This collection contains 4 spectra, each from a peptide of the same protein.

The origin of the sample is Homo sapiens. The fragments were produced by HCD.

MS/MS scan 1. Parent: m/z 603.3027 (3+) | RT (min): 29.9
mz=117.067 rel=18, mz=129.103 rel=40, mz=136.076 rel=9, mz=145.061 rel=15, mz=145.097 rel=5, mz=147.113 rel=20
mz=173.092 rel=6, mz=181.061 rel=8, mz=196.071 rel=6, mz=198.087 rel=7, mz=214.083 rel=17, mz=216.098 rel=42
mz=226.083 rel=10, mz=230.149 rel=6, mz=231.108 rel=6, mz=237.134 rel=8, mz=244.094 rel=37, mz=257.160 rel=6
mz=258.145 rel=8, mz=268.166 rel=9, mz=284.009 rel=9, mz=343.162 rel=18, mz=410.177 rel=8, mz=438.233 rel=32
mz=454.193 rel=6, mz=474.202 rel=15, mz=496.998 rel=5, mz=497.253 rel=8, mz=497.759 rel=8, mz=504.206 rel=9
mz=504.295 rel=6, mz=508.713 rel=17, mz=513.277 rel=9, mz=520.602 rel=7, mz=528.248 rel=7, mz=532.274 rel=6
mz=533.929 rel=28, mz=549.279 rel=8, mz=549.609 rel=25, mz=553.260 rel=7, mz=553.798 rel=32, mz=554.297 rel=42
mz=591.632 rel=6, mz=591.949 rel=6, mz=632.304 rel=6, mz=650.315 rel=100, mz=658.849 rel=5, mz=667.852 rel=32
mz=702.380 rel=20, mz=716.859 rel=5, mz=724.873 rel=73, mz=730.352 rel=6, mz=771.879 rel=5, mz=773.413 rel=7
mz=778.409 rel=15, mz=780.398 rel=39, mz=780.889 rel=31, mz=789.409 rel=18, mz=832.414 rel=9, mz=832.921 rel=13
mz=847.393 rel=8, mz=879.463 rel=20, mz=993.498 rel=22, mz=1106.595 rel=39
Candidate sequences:
  GSSQNEVLNTKPDYQK	99%
Assignments: a2 117.07, y1-H2O 129.10, Y immonium 136.08, b2 145.06, y1 147.11, int. SQ-H2O 198.09, b3-H2O 214.08, int. SQ 216.10, int. NE-H2O 226.08, int. TK 230.15, int. NE 244.09, y2-H2O 257.16, y2-NH3 258.15, int. NEV 343.16, y3 438.23, y8 2+ 497.25, y8 2+ isotope 497.76, int. PDYQ 504.21, y4 553.26, y9 2+ 553.80, y9 2+ isotope 554.30, y5-H2O 632.30, y5 650.32, y11-H2O 2+ 658.85, y11 2+ 667.85, y12 2+ 724.87, y6 778.41, y13-NH3 2+ 780.40, y14 2+ 832.41, y14 2+ isotope 832.92, y7 879.46, y8 993.50, y9 1106.60

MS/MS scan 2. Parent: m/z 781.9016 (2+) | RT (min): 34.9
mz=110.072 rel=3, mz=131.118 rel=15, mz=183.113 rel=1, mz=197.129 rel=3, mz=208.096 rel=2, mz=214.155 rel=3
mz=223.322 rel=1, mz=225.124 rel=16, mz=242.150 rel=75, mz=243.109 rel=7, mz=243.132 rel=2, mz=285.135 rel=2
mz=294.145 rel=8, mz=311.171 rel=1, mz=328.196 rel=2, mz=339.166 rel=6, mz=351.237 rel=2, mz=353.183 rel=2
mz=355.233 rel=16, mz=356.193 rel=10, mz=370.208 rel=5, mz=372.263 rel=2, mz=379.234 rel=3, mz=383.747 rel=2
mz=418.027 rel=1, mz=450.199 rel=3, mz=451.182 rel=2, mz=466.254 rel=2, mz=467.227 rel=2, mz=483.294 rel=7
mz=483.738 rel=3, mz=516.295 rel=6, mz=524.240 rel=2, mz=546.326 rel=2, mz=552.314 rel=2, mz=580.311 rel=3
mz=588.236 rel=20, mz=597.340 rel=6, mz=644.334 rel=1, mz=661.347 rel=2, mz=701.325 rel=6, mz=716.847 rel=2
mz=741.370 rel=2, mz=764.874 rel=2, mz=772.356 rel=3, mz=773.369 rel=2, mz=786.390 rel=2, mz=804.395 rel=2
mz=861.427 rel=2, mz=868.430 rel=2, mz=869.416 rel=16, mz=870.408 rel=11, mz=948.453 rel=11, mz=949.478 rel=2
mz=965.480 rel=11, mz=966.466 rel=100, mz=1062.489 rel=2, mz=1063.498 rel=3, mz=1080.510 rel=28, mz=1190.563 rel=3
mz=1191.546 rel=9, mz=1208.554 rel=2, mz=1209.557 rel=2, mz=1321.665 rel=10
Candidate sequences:
  LQLQNPPAIHGSGSGS	99%
Assignments: H immonium 110.07, a2 214.16, b2-NH3 225.12, b2 242.15, int. QN 243.11, b3 355.23, int. LQN 356.19, int. QLQ 370.21, int. PPAI 379.23, y6 451.18, b4 483.29, y11 2+ 483.74, int. PPAIH 516.30, b5-NH3 580.31, y7 588.24, b5 597.34, y8 701.33, y15-NH3 2+ 716.85, y9 772.36, y10 869.42, y11-H2O 948.45, y11 966.47, y12-H2O 1062.49, y12-NH3 1063.50, y12 1080.51, y13-H2O 1190.56, y13-NH3 1191.55, y13 1208.55, y13 isotope 1209.56, y14 1321.67

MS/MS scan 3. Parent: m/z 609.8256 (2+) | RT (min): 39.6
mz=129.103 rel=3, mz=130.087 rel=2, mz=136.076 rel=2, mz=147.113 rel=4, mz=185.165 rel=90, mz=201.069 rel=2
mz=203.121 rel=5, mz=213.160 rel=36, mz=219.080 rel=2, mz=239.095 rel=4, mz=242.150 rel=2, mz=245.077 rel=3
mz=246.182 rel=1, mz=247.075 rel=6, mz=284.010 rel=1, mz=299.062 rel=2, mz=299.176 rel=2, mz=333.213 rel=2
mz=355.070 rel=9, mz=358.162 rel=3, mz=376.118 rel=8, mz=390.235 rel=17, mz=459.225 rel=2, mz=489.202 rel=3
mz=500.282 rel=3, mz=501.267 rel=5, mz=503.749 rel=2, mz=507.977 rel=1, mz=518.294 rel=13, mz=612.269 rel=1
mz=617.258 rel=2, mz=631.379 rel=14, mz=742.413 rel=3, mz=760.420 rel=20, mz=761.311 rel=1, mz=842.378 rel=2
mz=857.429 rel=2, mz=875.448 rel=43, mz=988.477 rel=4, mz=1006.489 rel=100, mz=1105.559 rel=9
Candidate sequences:
  LVMDELQGSVK	99%
Assignments: y1-H2O 129.10, y1-NH3 130.09, y1 147.11, a2 185.17, b2 213.16, int. MD-CO 219.08, int. LQ 242.15, int. DE 245.08, y2 246.18, int. MD 247.08, y3 333.21, int. DEL 358.16, int. MDE 376.12, y4 390.24, b4 459.23, int. MDEL 489.20, y5-H2O 500.28, y5-NH3 501.27, y9 2+ 503.75, y5 518.29, y6 631.38, y7-H2O 742.41, y7 760.42, y8-H2O 857.43, y8 875.45, y9-H2O 988.48, y9 1006.49, y10 1105.56

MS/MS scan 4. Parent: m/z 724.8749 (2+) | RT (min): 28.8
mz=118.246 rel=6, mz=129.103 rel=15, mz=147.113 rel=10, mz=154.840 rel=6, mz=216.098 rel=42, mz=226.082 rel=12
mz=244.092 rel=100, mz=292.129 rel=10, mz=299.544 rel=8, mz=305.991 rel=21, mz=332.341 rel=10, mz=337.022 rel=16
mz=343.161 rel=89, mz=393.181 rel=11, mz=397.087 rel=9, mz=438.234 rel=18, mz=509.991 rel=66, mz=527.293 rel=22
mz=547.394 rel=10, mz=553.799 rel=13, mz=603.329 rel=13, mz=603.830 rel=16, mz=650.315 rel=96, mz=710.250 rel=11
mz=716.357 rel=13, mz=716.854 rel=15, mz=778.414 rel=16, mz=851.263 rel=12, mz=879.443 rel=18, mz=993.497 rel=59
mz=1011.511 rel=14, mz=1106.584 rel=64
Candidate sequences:
  NEVLNTKPDYQK	99%
Assignments: y1-H2O 129.10, y1 147.11, a2 216.10, b2-H2O 226.08, b2 244.09, int. YQ 292.13, b3 343.16, y3 438.23, y9 2+ 553.80, y10 2+ 603.33, y10 2+ isotope 603.83, y5 650.32, prec-NH3 2+ 716.36, prec-NH3 2+ isotope 716.85, y6 778.41, y8 993.50, b9 1011.51, y9 1106.58

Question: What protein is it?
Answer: Kinetochore-associated protein DSN1 homolog (DSN1, Q9H410).

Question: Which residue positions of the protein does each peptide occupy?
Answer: GSSQNEVLNTKPDYQK (261-276), NEVLNTKPDYQK (265-276), LVMDELQGSVK (290-300), LQLQNPPAIHGSGSGS (339-354).

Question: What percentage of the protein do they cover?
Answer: 12% of the sequence (43 out of 356 residues).